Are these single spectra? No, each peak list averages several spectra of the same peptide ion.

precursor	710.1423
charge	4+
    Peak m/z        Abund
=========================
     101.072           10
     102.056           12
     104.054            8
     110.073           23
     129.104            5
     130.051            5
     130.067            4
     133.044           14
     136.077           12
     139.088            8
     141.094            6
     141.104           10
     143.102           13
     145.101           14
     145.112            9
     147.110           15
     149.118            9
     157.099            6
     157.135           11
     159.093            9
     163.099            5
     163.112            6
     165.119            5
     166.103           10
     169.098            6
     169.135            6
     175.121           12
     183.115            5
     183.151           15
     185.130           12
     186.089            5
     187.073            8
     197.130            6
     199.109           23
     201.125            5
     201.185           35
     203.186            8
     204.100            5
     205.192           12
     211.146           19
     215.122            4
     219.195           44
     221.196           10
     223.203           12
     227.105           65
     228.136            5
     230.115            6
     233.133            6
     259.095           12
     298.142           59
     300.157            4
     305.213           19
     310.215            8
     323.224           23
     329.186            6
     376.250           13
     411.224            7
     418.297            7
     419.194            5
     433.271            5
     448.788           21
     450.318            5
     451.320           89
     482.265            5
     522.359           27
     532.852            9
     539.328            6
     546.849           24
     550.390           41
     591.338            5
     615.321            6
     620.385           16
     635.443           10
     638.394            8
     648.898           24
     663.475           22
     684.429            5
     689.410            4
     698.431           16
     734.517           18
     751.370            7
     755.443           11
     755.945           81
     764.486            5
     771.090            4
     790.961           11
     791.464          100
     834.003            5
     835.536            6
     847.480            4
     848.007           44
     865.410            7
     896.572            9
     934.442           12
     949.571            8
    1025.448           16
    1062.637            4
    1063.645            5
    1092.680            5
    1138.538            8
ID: [+304.2054]-AGTGC[+57.0215]GGC[+57.0215]IPLVTQVLNAELAK[+304.2054]
ID confidence: fairly high
Modifications: an iTRAQ 8-plex tag on the N-terminus, carbamidomethylation on C5, carbamidomethylation on C8 and an iTRAQ 8-plex tag on K22 | Elemental formula: C108[13C]14H209N33[15N]2O37S2 | Calculated monoisotopic mass: 2836.5400 Da | Protein: Nitrite reductase (NADH) large subunit (nirB, P08201) | Protein positions: 455-476
Ions assigned:
- y1, 451.32
- y2, 522.36
- y3, 635.44
- y4, 764.49
- y5, 835.54
- y6, 949.57
- y7, 1062.64
- b1, 376.25
- b2, 433.27
- b4, 591.34
- b5, 751.37
- b7, 865.41
- b8, 1025.45
- b9, 1138.54
- imm. Q, 101.07
- imm. E, 102.06
- imm. C(cam), 133.04
- tag ion, 305.21
- y7 iso1, 1063.65

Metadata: The sample analysed here came from Escherichia coli. How were the ions fragmented? By HCD.